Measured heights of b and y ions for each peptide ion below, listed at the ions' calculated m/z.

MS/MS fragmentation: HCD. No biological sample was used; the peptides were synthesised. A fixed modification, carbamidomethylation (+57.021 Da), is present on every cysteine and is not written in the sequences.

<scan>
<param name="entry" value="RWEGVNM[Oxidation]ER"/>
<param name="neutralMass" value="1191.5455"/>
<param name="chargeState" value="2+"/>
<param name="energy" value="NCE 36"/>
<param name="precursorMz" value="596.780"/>
<mz>1036.452 1018.441 742.363 721.330 628.320 529.252 472.230 343.188 304.162 175.119</mz>
<abundance>0.17 0.11 0.44 0.11 0.39 0.67 0.33 0.11 0.17 1.00</abundance>
<ann>"y8" "b8" "b6" "y6" "b5" "b4" "b3" "b2" "y2" "y1"</ann>
</scan>

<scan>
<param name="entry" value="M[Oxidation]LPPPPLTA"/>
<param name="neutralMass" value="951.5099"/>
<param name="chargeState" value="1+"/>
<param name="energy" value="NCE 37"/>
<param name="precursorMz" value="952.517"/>
<mz>692.398 595.345 498.292 455.232 401.239 358.180 304.187 261.127 191.103</mz>
<abundance>0.37 0.56 1.00 0.02 0.21 0.09 0.02 0.03 0.04</abundance>
<ann>"y7" "y6" "y5" "b4" "y4" "b3" "y3" "b2" "y2"</ann>
</scan>

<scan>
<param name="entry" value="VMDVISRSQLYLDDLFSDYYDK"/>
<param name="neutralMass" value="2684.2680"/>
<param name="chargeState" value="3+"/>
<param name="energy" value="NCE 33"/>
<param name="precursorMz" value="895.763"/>
<mz>1669.763 1635.805 1393.616 1292.667 1280.532 1228.087 1165.505 1129.603 1121.039 1064.497 1050.478 1016.519 937.394 801.429 790.325 703.293 588.266 558.296 445.212 425.203 346.143 262.140 231.116 147.113</mz>
<abundance>0.09 0.16 0.38 0.42 0.49 0.30 0.35 1.00 0.24 0.27 0.41 0.63 0.93 0.13 0.84 0.34 0.78 0.11 0.27 0.65 0.94 0.56 0.36 0.40</abundance>
<ann>"y13" "b14" "y11" "b11" "y10" "y20^2+" "y9" "b10" "y18^2+" "y17^2+" "y8" "b9" "y7" "b7" "y6" "y5" "y4" "b5" "b4" "y3" "b3" "y2" "b2" "y1"</ann>
</scan>

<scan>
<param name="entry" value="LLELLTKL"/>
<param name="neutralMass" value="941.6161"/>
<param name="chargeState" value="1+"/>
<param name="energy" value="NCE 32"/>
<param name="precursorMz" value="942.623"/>
<mz>829.539 811.529 716.455 683.434 587.413 582.386 474.329 469.302 361.245 356.218 260.197 227.175</mz>
<abundance>0.06 0.06 0.07 0.11 0.11 0.13 0.13 0.59 0.19 1.00 0.18 0.36</abundance>
<ann>"y7" "b7" "y6" "b6" "y5" "b5" "y4" "b4" "y3" "b3" "y2" "b2"</ann>
</scan>

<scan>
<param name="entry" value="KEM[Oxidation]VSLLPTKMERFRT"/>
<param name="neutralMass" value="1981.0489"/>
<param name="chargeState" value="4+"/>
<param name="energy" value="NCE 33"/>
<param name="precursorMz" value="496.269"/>
<mz>817.449 789.445 739.911 704.365 696.395 639.853 591.281 583.311 579.336 534.785 504.249 484.261 405.180 389.210 296.144 120.066</mz>
<abundance>0.02 0.02 0.02 0.19 0.03 0.08 0.07 1.00 0.01 0.12 0.03 0.05 0.01 0.15 0.03 0.09</abundance>
<ann>"b7" "y13^2+" "y12^2+" "b6" "y11^2+" "y10^2+" "b5" "y9^2+" "y4" "y8^2+" "b4" "y7^2+" "b3" "y9^3+" "b5^2+" "y1"</ann>
</scan>

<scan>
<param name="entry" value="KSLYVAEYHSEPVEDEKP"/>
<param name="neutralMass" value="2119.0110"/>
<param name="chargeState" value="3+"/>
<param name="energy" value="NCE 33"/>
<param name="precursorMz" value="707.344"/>
<mz>1307.627 1029.474 954.493 938.934 874.412 816.899 813.399 791.430 702.843 654.317 591.350 589.796 546.280 492.282 488.235 373.208 329.218 244.166 216.134 116.071</mz>
<abundance>0.17 0.11 0.28 0.11 0.33 0.11 0.22 0.22 0.28 0.50 0.28 0.28 0.17 0.17 0.11 0.17 0.11 0.28 0.17 1.00</abundance>
<ann>"b11" "y9" "b8" "b16^2+" "b15^2+" "b14^2+" "y7" "b7" "b12^2+" "b11^2+" "b5" "b10^2+" "b9^2+" "b4" "y4" "y3" "b3" "y2" "b2" "y1"</ann>
</scan>

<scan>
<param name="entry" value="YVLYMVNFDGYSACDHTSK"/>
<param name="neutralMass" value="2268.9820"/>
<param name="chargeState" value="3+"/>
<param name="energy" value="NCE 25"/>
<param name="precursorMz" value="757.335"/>
<mz>1501.601 1387.558 1240.490 1125.463 1068.442 1053.967 1004.432 947.890 905.378 866.359 818.346 800.838 769.395 751.304 747.309 694.283 620.749 587.278 563.235 539.286 472.251 376.223 335.193 263.139 234.145</mz>
<abundance>0.07 0.05 0.11 0.12 0.03 0.06 1.00 0.70 0.13 0.58 0.07 0.33 0.01 0.27 0.04 0.06 0.03 0.03 0.03 0.05 0.03 0.20 0.01 0.60 0.02</abundance>
<ann>"y13" "y12" "y11" "y10" "y9" "y18^2+" "y17^2+" "y16^2+" "y8" "y15^2+" "y7" "y14^2+" "b6" "y13^2+" "y6" "y12^2+" "y11^2+" "y5" "y10^2+" "b4" "y4" "b3" "y3" "b2" "y2"</ann>
</scan>

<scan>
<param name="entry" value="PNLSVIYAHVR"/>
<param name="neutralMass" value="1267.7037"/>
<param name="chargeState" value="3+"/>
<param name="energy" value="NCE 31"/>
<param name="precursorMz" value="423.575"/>
<mz>944.531 857.499 758.431 645.347 624.372 586.333 511.287 482.283 472.769 412.219 411.246 379.719 325.187 323.177 274.187 241.645 212.103 206.127 175.119</mz>
<abundance>0.30 0.17 0.41 1.00 0.05 0.04 0.14 0.57 0.06 0.13 0.37 0.10 0.20 0.14 0.12 0.09 0.42 0.16 0.20</abundance>
<ann>"y8" "y7" "y6" "y5" "b6" "y10^2+" "b5" "y4" "y8^2+" "b4" "y3" "y6^2+" "b3" "y5^2+" "y2" "y4^2+" "b2" "y3^2+" "y1"</ann>
</scan>

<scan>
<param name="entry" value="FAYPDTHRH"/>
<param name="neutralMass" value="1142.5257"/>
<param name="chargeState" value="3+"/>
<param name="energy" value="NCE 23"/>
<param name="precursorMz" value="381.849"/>
<mz>762.364 665.311 550.284 498.736 463.217 449.237 382.176 381.686 333.159 312.178 275.646 225.122 219.113 156.077</mz>
<abundance>0.17 0.06 0.06 0.41 0.75 0.03 0.37 1.00 0.04 0.03 0.13 0.02 0.14 0.09</abundance>
<ann>"y6" "y5" "y4" "y8^2+" "y7^2+" "y3" "b3" "y6^2+" "y5^2+" "y2" "y4^2+" "y3^2+" "b2" "y1"</ann>
</scan>

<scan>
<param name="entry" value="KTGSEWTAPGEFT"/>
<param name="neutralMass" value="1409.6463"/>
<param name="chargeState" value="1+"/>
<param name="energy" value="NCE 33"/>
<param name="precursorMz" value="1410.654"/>
<mz>1291.595 1144.527 1015.484 958.463 908.415 861.410 790.373 689.325 621.288 550.251 503.246 374.203 267.134 230.150</mz>
<abundance>0.05 0.11 0.04 0.04 0.03 1.00 0.29 0.26 0.17 0.57 0.14 0.03 0.02 0.02</abundance>
<ann>"b12" "b11" "b10" "b9" "y8" "b8" "b7" "b6" "y6" "y5" "b5" "b4" "y2" "b2"</ann>
</scan>

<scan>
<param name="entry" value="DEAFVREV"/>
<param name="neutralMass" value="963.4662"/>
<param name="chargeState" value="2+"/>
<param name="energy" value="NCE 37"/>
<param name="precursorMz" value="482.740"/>
<mz>849.446 720.404 649.367 502.298 403.230 316.114 245.077 118.086</mz>
<abundance>0.01 1.00 0.76 0.64 0.44 0.17 1.00 0.09</abundance>
<ann>"y7" "y6" "y5" "y4" "y3" "b3" "b2" "y1"</ann>
</scan>